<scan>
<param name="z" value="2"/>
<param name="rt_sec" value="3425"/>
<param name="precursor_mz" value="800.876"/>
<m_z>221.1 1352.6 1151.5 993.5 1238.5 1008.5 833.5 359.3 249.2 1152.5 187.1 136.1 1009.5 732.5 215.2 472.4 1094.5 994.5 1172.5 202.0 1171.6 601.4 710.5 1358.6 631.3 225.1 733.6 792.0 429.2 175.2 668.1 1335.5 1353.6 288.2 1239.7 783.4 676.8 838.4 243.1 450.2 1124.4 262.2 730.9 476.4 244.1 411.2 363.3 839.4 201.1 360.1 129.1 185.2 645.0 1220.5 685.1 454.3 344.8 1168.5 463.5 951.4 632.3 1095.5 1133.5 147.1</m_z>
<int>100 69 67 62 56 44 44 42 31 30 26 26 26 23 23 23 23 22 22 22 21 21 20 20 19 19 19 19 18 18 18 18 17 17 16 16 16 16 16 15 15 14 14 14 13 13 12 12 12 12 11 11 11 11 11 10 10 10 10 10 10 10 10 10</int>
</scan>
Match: TFNSGTC[+57.0215]TMEIALR (very high)
Intensity explained: 57%; Cleavages seen: 12 of 13; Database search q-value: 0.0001; Neutral mass: 1599.737 Da
Fragment matches:
221.1: a2
1352.6: y12
1151.5: y10
993.5: y8
1238.5: y11
833.5: y7
359.3: y3
249.2: b2
1152.5: y10 M+1
732.5: y6
472.4: y4
1094.5: y9
994.5: y8 M+1
601.4: y5
792.0: p-H2O^2
175.2: y1
1335.5: y12-NH3
1353.6: y12 M+1
288.2: y2
1239.7: y11 M+1
676.8: y12^2
450.2: b4
363.3: b3
360.1: y3 M+1
454.3: y4-H2O
1095.5: y9 M+1
1133.5: y10-H2O

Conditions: The digestion used trypsin. Fragmentation: HCD; instrument: Orbitrap Fusion. Expect fragment mass errors of up to 0.5 m/z.